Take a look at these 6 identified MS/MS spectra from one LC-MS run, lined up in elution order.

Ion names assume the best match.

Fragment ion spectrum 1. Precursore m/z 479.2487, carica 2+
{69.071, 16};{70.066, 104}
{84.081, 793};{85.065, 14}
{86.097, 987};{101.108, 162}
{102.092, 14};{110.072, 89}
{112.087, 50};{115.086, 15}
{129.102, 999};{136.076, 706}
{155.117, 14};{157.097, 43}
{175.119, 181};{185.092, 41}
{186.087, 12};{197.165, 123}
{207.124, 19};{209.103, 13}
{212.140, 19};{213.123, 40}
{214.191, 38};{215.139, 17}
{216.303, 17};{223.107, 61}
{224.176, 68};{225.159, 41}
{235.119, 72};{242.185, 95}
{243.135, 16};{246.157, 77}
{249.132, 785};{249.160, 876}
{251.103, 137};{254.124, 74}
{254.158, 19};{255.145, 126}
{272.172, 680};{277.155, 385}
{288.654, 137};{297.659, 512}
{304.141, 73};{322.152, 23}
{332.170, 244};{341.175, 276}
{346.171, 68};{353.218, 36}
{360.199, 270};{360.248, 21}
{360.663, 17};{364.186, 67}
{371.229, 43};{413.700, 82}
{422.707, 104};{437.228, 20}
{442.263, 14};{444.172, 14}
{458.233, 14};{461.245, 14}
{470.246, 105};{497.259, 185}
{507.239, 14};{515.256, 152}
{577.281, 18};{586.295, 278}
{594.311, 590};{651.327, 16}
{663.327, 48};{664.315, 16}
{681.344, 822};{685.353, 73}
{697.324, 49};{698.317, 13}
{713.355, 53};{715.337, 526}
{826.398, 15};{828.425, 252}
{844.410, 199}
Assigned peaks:
* 70.07 = Imm-P
* 86.10 = Imm-L/I
* 110.07 = Imm-H
* 112.09 = Imm-R-NH3
* 136.08 = Imm-Y
* 157.10 = internal SP-CO
* 175.12 = y1+
* 185.09 = internal SP
* 186.09 = internal GQ
* 207.12 = internal PH-CO
* 223.11 = internal YS-CO
* 235.12 = internal PH
* 249.13 = y4++
* 249.16 = a2+
* 251.10 = internal YS
* 277.16 = b2+
* 297.66 = y5++
* 304.14 = internal SPH-H2O
* 322.15 = internal SPH
* 332.17 = y6-H2O++
* 341.18 = y6++
* 360.20 = y3+
* 364.19 = b3+
* 413.70 = y7-H2O++
* 422.71 = y7++
* 461.25 = b4+
* 470.25 = prec-H2O++
* 497.26 = y4+
* 577.28 = y5-NH3+
* 594.31 = y5+
* 663.33 = y6-H2O+
* 664.32 = y6-NH3+
* 681.34 = y6+
* 826.40 = y7-H2O+
* 844.41 = y7+
Peptide matches:
#1 IYSPHGQR (0.99)
Precursor error: +0.0 ppm; Neutral mass: 956.483 Da; Stretches of unproven order: G6-Q7
Looks chimeric with: KLEAGGEPR, 2+, precursor 478.76. Ions: b2+ 242.19, y2+ 272.17, b3+ 371.23, y4+ 458.23, y5+ 515.26, y6+ 586.30, b7+ 685.35, y7+ 715.34, y8+ 828.43

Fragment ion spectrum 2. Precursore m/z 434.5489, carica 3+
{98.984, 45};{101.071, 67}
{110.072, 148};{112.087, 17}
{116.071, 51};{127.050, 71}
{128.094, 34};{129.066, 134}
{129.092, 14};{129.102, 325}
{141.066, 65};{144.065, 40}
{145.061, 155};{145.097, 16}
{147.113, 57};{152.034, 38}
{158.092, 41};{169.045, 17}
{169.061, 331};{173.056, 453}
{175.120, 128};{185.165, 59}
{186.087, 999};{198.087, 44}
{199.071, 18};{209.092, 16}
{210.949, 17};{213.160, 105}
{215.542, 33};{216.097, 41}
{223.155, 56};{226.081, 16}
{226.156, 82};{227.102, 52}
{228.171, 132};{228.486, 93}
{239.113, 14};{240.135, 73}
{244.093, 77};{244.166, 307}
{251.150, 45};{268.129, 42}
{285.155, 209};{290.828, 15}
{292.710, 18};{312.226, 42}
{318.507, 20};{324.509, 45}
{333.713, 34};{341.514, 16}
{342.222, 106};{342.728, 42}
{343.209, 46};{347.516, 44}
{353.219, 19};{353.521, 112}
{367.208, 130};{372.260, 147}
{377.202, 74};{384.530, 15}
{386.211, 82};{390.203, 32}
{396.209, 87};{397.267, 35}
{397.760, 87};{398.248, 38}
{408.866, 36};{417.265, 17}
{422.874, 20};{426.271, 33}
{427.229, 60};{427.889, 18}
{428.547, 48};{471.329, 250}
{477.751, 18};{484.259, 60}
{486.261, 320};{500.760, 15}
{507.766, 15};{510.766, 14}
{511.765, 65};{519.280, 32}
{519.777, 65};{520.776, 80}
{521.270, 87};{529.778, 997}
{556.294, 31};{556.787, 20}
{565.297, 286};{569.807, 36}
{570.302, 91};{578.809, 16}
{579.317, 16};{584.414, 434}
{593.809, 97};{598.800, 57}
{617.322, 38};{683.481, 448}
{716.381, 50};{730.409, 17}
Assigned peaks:
* 110.07 = Imm-H
* 112.09 = Imm-R-NH3
* 145.06 = a2+
* 158.09 = y1-NH3+
* 173.06 = b2+
* 175.12 = y1+
* 216.10 = a3+
* 226.08 = b3-H2O+
* 244.09 = b3+
* 343.21 = y3+
* 353.52 = y9+++
* 367.21 = y6++
* 377.20 = y10+++
* 396.21 = y11+++
* 427.23 = y7-NH3++
* 428.55 = prec-H2O+++
* 477.75 = y8-NH3++
* 486.26 = y8++
* 520.78 = y9-H2O++
* 521.27 = y9-NH3++
* 529.78 = y9++
* 556.29 = y10-H2O++
* 556.79 = y10-NH3++
* 565.30 = y10++
* 593.81 = y11++
* 716.38 = y6-NH3+
Peptide matches:
#1 DGASTHSFRPAR (0.99)
Precursor error: -1.8 ppm; Neutral mass: 1300.625 Da; Stretches of unproven order: T5-H6, S7-R9, P10-A11
Looks chimeric with: GQVIVKPK, 2+, precursor 434.78. Ions: y1+ 147.11, b2+ 186.09, y2+ 244.17, b3+ 285.16, y3+ 372.26, y4+ 471.33, y5+ 584.41, y6+ 683.48

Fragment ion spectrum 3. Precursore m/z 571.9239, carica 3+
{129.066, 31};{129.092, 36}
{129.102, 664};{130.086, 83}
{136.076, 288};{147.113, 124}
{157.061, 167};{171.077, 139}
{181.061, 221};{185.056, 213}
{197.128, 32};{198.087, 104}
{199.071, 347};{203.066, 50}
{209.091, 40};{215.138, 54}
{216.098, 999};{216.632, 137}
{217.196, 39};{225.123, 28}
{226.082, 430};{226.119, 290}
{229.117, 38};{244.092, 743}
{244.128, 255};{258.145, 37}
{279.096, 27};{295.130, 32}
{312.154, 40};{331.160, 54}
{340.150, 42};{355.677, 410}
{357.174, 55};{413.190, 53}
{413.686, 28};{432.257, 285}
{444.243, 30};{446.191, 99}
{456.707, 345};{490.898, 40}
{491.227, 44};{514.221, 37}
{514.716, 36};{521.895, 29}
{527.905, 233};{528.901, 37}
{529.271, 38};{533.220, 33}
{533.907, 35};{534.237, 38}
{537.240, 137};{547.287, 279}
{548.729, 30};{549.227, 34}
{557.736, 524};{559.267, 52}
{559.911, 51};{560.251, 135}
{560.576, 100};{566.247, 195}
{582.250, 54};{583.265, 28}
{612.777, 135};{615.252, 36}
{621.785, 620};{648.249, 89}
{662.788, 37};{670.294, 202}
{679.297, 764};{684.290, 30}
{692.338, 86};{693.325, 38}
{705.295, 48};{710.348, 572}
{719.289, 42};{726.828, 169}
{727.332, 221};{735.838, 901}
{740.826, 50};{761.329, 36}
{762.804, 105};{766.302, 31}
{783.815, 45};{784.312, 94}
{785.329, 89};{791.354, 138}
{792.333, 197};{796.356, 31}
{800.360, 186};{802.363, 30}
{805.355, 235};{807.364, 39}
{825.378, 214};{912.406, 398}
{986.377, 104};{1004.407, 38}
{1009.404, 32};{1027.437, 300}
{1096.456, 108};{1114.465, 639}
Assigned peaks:
* 129.10 = y1-H2O+
* 130.09 = y1-NH3+
* 136.08 = Imm-Y
* 147.11 = y1+
* 185.06 = internal SD-H2O
* 203.07 = internal SD
* 216.10 = a2+
* 216.63 = y3++
* 226.08 = b2-H2O+
* 229.12 = internal ID
* 244.09 = b2+
* 244.13 = internal DK
* 258.15 = y2-H2O+
* 279.10 = internal DY
* 331.16 = internal DKS
* 340.15 = b3-NH3+
* 355.68 = y5++
* 357.17 = b3+
* 413.19 = y6++
* 432.26 = y3+
* 444.24 = internal IDKS
* 446.19 = internal DKSD
* 456.71 = y7++
* 490.90 = y12+++
* 514.22 = y8++
* 529.27 = y4-H2O+
* 533.91 = y13+++
* 534.24 = y13+++ isotope
* 547.29 = y4+
* 548.73 = y9-H2O++
* 549.23 = y9-NH3++
* 557.74 = y9++
* 566.25 = prec-NH3+++
* 612.78 = y10-H2O++
* 621.79 = y10++
* 679.30 = y11++
* 692.34 = y5-H2O+
* 693.33 = y5-NH3+
* 710.35 = y5+
* 726.83 = y12-H2O++
* 727.33 = y12-NH3++
* 735.84 = y12++
* 785.33 = b7-NH3+
* 791.35 = y13-H2O++
* 800.36 = y13++
* 802.36 = b7+
* 807.36 = y6-H2O+
* 825.38 = y6+
* 912.41 = y7+
* 1004.41 = b9+
* 1027.44 = y8+
* 1096.46 = y9-H2O+
* 1114.47 = y9+
Peptide matches:
#1 NEIDKSDSDYDREK (0.99)
Precursor error: +0.5 ppm; Neutral mass: 1712.750 Da; Stretches of unproven order: R12-E13

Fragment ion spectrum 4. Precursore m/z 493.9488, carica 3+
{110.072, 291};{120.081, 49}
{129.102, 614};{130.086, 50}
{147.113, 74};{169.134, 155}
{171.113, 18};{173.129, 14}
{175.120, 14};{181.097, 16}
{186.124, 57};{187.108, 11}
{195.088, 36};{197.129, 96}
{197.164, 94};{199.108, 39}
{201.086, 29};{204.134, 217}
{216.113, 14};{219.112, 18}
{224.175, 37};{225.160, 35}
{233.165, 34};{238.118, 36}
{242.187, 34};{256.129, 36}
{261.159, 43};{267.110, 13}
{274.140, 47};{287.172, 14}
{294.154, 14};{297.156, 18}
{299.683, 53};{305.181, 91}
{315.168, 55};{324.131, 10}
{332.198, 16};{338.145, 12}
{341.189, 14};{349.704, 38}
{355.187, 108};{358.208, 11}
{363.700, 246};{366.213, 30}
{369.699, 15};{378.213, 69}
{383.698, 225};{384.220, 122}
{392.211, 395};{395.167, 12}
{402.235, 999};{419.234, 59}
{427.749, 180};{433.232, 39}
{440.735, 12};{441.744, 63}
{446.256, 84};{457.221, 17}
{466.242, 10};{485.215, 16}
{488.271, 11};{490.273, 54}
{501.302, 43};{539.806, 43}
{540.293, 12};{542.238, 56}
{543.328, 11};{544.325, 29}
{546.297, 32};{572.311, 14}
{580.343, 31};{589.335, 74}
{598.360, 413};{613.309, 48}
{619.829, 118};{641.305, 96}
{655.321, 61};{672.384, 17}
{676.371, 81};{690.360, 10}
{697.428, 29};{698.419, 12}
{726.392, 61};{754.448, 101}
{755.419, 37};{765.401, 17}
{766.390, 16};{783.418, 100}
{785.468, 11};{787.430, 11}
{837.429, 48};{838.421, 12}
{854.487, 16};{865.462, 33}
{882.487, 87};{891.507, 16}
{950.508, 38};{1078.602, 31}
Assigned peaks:
* 110.07 = Imm-H
* 120.08 = Imm-F
* 129.10 = y1-H2O+
* 130.09 = y1-NH3+
* 147.11 = y1+
* 169.13 = internal VP-CO
* 171.11 = internal PT-CO
* 181.10 = internal PT-H2O
* 186.12 = b3-H2O++
* 187.11 = y2-NH3+
* 195.09 = internal HG
* 197.13 = internal VP
* 199.11 = internal PT
* 201.09 = internal AE
* 204.13 = y2+
* 219.11 = internal FA
* 224.18 = b2-H2O+
* 225.16 = b2-NH3+
* 233.17 = internal LF-CO
* 238.12 = internal PTG-H2O
* 242.19 = b2+
* 256.13 = internal PTG
* 261.16 = internal LF
* 267.11 = internal EH
* 287.17 = y3-H2O+
* 294.15 = internal HGV
* 299.68 = y6++
* 305.18 = y3+
* 324.13 = internal EHG
* 332.20 = internal LFA
* 338.15 = internal AEH
* 355.19 = b6-NH3++
* 363.70 = b6++
* 383.70 = b7-NH3++
* 384.22 = y4-H2O+
* 392.21 = b7++
* 395.17 = internal AEHG
* 402.24 = y4+
* 433.23 = b8-NH3++
* 441.74 = b8++
* 446.26 = y9++
* 485.22 = internal FAEH
* 488.27 = prec-NH3+++
* 490.27 = b9++
* 501.30 = y5+
* 539.81 = b10++
* 546.30 = y11++
* 572.31 = b5-NH3+
* 580.34 = y6-H2O+
* 589.34 = b5+
* 598.36 = y6+
* 619.83 = y12++
* 676.37 = y13++
* 697.43 = y7+
* 726.39 = b6+
* 754.45 = y8+
* 755.42 = a7+
* 765.40 = b7-H2O+
* 766.39 = b7-NH3+
* 783.42 = b7+
* 854.49 = a8+
* 865.46 = b8-NH3+
* 882.49 = b8+
* 891.51 = y9+
* 1078.60 = b10+
Peptide matches:
#1 KLFAEHGVPVPTGK (0.99)
Precursor error: +0.0 ppm; Neutral mass: 1478.825 Da; Stretches of unproven order: A4-E5

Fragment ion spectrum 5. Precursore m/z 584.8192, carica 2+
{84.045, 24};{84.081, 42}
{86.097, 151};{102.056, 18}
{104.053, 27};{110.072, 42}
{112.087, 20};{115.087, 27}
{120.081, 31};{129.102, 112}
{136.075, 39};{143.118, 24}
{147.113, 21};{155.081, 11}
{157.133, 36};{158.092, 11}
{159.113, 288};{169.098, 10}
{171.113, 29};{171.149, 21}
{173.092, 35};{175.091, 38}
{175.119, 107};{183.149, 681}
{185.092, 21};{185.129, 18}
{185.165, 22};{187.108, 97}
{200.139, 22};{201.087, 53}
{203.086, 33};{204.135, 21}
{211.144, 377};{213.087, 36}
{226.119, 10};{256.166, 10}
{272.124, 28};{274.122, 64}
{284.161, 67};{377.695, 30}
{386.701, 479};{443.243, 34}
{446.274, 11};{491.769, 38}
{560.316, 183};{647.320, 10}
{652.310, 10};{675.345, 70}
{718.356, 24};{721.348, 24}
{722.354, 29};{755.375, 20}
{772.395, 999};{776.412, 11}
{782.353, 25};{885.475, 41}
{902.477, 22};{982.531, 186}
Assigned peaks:
* 84.05 = Imm-Q-NH3
* 86.10 = Imm-L/I
* 112.09 = Imm-R-NH3
* 158.09 = y1-NH3+
* 159.11 = a2+
* 169.10 = b2-H2O+
* 175.12 = y1+
* 183.15 = internal PL-CO
* 185.09 = internal PD-CO
* 187.11 = b2+
* 211.14 = internal PL
* 213.09 = internal PD
* 256.17 = a3+
* 284.16 = b3+
* 377.70 = y7-H2O++
* 386.70 = y7++
* 443.24 = y8++
* 491.77 = y9++
* 560.32 = y5+
* 675.35 = y6+
* 755.38 = y7-NH3+
* 772.40 = y7+
* 885.48 = y8+
* 982.53 = y9+
Peptide matches:
#1 SVPLPDSAQVR (0.99)
Precursor error: -0.8 ppm; Neutral mass: 1167.624 Da; Stretches of unproven order: S1-V2, S7-V10

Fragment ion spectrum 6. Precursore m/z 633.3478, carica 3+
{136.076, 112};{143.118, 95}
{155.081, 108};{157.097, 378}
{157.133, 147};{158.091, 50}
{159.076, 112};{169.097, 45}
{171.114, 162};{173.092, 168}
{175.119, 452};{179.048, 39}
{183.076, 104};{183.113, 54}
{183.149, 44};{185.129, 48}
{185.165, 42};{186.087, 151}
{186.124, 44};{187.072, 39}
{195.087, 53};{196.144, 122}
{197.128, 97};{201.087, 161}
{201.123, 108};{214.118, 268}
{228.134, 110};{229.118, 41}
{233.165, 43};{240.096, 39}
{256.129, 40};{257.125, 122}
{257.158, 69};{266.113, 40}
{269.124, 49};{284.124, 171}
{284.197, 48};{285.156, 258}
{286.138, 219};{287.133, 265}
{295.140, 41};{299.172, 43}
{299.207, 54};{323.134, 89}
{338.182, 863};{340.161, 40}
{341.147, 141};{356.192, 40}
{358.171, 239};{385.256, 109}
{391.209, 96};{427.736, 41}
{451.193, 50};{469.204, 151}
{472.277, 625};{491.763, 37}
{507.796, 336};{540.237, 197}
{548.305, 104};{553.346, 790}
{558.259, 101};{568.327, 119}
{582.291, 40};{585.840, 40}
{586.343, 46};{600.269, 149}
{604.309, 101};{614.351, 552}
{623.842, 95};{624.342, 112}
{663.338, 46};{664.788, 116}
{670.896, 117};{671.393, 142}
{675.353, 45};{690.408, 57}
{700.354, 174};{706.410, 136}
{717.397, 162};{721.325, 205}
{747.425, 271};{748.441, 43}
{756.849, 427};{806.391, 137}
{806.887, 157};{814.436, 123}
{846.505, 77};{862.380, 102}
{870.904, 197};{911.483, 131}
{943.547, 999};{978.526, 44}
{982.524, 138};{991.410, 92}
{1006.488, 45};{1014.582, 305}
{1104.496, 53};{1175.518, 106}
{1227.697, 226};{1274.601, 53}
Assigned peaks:
* 143.12 = internal IG-CO
* 157.10 = internal GV
* 157.13 = internal AI-CO
* 158.09 = y1-NH3+
* 159.08 = internal TG
* 169.10 = internal AP
* 171.11 = internal IG
* 173.09 = a2+
* 175.12 = y1+
* 183.08 = b2-H2O+
* 185.13 = internal AI
* 186.09 = internal GQ
* 195.09 = internal GH
* 197.13 = internal PV
* 201.09 = b2+
* 214.12 = internal GGV
* 228.13 = internal IGG
* 257.13 = internal GQA
* 269.12 = internal TGQ-H2O
* 284.12 = b3-H2O+
* 285.16 = internal GGVA
* 287.13 = internal TGQ
* 299.17 = internal AIGG
* 341.15 = b4-H2O+
* 358.17 = internal ATGQ
* 385.26 = y3+
* 391.21 = internal PVGH
* 469.20 = b5-H2O+
* 472.28 = y9++
* 507.80 = y10++
* 540.24 = b6-H2O+
* 553.35 = y5+
* 585.84 = y12++
* 586.34 = y12++ isotope
* 614.35 = y13++
* 670.90 = y14++
* 671.39 = y14++ isotope
* 690.41 = y6+
* 706.41 = y15++
* 747.43 = y7+
* 943.55 = y9+
* 1014.58 = y10+
* 1227.70 = y13+
Peptide matches:
#1 EATGQAIGGVAPVGHPAPLR (0.99)
Precursor error: +2.4 ppm; Neutral mass: 1897.022 Da; Stretches of unproven order: E1-A2, T3-Q5, G9-V10, P12-V13, P16-A17, P18-L19

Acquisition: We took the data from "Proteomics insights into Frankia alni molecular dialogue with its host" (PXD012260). Organism of origin: Frankia alni ACN14a. Sample details: strain: ACN14a. Protease for the digest: trypsin. Data acquired on Q Exactive.